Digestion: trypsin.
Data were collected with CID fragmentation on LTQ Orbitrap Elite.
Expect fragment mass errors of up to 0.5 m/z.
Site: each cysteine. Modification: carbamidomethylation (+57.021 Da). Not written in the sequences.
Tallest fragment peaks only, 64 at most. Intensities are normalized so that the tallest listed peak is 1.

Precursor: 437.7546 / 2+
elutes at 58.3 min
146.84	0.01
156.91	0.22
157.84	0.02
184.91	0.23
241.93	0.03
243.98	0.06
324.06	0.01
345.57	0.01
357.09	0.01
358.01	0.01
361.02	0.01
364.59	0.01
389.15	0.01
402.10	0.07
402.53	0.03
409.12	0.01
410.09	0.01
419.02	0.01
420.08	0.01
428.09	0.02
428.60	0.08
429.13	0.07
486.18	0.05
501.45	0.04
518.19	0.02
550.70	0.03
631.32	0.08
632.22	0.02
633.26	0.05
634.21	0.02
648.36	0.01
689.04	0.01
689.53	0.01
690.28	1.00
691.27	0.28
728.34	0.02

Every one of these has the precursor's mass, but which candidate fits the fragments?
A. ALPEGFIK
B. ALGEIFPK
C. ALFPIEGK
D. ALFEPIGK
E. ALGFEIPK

E, i.e. ALGFEIPK. Ion matches (b and y): 6 for A, 10 for B, 7 for C, 6 for D and 14 for E.

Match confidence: 0.99
Ions assigned: a(2) = 156.91, b(2) = 184.91, b(3) = 241.93, y(2) = 243.98, y(7)²⁺ = 402.10, prec-H2O²⁺ = 428.60, y(4) = 486.18, b(6) = 631.32, b(6)+i = 632.22, y(5) = 633.26, y(5)+i = 634.21, y(6) = 690.28, y(6)+i = 691.27